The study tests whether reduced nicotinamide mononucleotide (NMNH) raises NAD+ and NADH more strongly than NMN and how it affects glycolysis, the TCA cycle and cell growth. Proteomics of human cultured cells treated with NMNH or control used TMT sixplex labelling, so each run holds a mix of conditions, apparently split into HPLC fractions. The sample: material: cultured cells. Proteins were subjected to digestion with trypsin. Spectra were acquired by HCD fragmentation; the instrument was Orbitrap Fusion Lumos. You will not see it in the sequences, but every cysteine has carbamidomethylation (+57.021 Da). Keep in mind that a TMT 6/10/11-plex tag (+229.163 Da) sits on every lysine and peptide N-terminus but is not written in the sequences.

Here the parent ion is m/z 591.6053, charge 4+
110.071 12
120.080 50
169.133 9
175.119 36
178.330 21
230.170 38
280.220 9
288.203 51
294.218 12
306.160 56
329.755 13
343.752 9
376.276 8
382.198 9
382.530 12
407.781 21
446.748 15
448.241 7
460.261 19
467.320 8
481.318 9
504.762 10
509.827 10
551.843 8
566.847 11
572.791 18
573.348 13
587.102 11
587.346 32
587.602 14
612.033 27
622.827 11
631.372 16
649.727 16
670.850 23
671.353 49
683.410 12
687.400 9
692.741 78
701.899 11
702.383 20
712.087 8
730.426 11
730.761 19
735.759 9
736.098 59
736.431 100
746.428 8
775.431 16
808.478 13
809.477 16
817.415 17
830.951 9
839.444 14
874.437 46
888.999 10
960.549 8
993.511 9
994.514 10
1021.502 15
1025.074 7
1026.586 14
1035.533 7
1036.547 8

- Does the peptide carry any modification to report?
  No.

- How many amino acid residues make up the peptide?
  It contains 14 residues.

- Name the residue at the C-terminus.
  Arginine [R].

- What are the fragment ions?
  immonium F 120.080 | y1 175.119 | tag ion 230.170 | y2 288.203 | b1++ 294.218 | b2++ 343.752 | b3++ 407.781 | b4++ 481.318 | b5++ 509.827 | y7++ 551.843 | b6++ 566.847 | parent-H2O++++ 587.102 | parent-NH3++++ 587.346 | parent-NH3++++ M+1 587.602 | b10+++ 612.033 | b7++ 631.372 | b11+++ 649.727 | b12+++ 692.741 | y10++ 701.899 | b13+++ 730.426 | b13+++ M+1 730.761 | y11++ 775.431 | y12-NH3++ 830.951 | y13++ 888.999

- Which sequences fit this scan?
  KVQFGNENTKLELR [99%]
Probable co-eluting peptide: ETLEDGFPVHDGKGDMR, charge 4, m/z 591.05; its peaks: y2 306.160 | b2 460.261 | b3 573.348 | b5 817.415 | b6 874.437 | b7 1021.502